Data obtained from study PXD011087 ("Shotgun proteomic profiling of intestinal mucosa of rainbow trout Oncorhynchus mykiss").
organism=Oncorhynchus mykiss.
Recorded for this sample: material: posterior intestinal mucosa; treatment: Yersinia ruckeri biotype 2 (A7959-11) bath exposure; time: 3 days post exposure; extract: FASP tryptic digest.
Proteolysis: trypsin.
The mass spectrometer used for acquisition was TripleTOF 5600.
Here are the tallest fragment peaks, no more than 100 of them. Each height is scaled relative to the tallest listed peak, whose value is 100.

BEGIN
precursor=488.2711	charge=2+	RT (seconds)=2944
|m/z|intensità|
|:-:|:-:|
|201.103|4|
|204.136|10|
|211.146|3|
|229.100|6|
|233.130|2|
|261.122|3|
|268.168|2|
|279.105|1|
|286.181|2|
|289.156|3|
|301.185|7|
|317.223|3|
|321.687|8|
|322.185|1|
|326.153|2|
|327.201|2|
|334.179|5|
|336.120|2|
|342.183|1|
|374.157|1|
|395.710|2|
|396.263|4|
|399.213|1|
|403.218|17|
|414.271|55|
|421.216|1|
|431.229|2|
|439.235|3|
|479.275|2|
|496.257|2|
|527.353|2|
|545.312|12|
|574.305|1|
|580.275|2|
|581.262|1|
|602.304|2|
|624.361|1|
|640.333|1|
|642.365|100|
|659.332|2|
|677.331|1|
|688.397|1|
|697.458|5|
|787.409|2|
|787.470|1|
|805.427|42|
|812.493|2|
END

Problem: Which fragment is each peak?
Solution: 204.136 is y2 +GK, 317.223 is y3 +I, 414.271 is y4 +P, 545.312 is y5 +M, 642.365 is y6 +P, 321.687 is y6++, 805.427 is y7 +Y, 403.218 is y7++, 334.179 is b3 +GIY, 431.229 is b4 +P, 396.263 is y4-H2O, 211.146 is int(PI), 229.100 is int(PM), 233.130 is int(YP-CO), 261.122 is int(YP), 268.168 is int(PIG), 326.153 is int(PMP), 342.183 is int(MPI), 439.235 is int(PMPI), 496.257 is int(PMPIG)

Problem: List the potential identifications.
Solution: GIYPMPIGK
Probability correct: 0.99
Close rivals: nothing close

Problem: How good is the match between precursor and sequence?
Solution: With a calculated m/z of 488.2702, the error comes to +1.8 ppm.